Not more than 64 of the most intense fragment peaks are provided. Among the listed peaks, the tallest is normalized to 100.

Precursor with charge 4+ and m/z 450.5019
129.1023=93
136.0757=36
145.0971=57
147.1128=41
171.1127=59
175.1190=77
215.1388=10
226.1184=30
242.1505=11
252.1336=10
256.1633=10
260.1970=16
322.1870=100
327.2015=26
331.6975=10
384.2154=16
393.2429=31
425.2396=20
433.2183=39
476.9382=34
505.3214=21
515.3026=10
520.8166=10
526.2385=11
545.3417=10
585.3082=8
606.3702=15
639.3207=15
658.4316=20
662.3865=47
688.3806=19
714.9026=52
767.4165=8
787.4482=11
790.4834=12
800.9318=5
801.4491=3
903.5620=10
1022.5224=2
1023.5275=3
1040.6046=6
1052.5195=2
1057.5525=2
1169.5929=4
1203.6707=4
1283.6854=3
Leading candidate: TPTAPQYHLKPSAFLK - 99%
Mods: none; Chemical formula: C85H131N21O22; Calculated monoisotopic mass: 1797.9778 Da; Share of listed intensity explained: 46%; Backbone bonds with an ion: 8 of 15; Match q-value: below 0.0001; Source protein: NHS-like protein 1 (Nhsl1, Q8CAF4); Measured neutral mass: 1797.978 Da; Order taken from the database: P2-A4, P5-Y7, P11-F14
Assignments:
129.1023	y1-H2O
136.0757	imm Y
147.1128	y1
171.1127	a2
260.1970	y2
331.6975	y6^2
425.2396	y15^4
476.9382	y12^3
520.8166	y9^2
526.2385	int(PQYH)
639.3207	int(PQYHL)
662.3865	y6
714.9026	y12^2
767.4165	int(PQYHLK)
790.4834	y7
903.5620	y8

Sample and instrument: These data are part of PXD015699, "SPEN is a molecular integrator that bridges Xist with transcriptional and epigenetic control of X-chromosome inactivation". organism=Mus musculus. The sample: material: nuclear extract; extract: GFP-trap immunoprecipitate. The proteins had been digested by trypsin. Spectra were acquired by HCD fragmentation; the instrument was Q Exactive HF-X.